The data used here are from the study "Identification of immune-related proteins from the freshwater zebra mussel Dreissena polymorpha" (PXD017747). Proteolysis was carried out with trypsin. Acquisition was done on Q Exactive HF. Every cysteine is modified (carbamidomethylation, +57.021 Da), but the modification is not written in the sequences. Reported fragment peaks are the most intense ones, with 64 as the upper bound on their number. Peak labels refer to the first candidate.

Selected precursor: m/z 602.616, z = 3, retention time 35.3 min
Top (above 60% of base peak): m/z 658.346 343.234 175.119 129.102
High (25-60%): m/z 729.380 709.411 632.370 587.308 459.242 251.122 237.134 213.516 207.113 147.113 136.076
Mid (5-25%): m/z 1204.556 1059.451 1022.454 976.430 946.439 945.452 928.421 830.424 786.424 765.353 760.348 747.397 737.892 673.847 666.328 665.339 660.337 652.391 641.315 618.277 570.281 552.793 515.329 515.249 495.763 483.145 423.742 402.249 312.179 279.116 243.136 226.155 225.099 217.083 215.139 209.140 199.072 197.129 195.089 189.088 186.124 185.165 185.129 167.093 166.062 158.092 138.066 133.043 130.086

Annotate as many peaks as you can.
175.119 → y1
312.179 → y2
459.242 → y3
587.308 → y4
658.346 → y5
729.380 → y6
830.424 → y7
945.452 → y8
1204.556 → y11
279.116 → b2
515.249 → b4
760.348 → b7
976.430 → b9
158.092 → y1-17
570.281 → y4-17
641.315 → y5-17
928.421 → y8-17
1059.451 → b10-18
251.122 → a2

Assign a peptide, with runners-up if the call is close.
- MFVHSGTTDTAAQFHR (prob. 99%)